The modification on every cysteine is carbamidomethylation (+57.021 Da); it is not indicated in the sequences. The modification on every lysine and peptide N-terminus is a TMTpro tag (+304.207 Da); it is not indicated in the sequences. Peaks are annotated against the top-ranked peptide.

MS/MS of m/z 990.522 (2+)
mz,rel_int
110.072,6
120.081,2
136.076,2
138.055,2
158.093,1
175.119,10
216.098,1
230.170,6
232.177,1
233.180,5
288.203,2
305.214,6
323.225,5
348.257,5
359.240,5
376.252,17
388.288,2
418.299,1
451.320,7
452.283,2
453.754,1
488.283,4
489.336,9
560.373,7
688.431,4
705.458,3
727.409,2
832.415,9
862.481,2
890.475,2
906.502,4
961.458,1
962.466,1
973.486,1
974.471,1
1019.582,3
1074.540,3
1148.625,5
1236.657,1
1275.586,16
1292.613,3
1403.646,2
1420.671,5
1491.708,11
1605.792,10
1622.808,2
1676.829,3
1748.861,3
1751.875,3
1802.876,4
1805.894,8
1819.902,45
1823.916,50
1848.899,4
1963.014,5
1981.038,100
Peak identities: 158.093 = y1-NH3, 175.119 = y1, 288.203 = y2, 305.214 = whole tag, 348.257 = a1, 359.240 = y3, 376.252 = b1, 488.283 = y4, 489.336 = b2, 560.373 = b3, 688.431 = b4, 832.415 = y7, 906.502 = b5, 961.458 = y8, 962.466 = y8 13C, 1019.582 = b6, 1074.540 = y9, 1148.625 = b7, 1275.586 = y10-NH3, 1292.613 = y10, 1403.646 = y11-NH3, 1420.671 = y11, 1491.708 = y12
First choice: ALAQW[Dioxidation]LESQEEAIR - 90%
PTMs: dioxidation on W5
Bond coverage: 11 of 13
Protein: Leucine-rich single-pass membrane protein 2 (LOC103059381, A0A9F2KUW0)
Protein positions: 144-157
Protein's organism: Python bivittatus
Observed mass: 1979.029 Da
Stretches of unproven order: S8-E10

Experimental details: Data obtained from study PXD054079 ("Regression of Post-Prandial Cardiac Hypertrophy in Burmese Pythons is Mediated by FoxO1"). The sample material stems from Python bivittatus. Protein cleavage by trypsin. The instrument was Q Exactive HF-X. These are deconvoluted peaks, so an ion of higher charge, the precursor included, can appear at its 1+ m/z.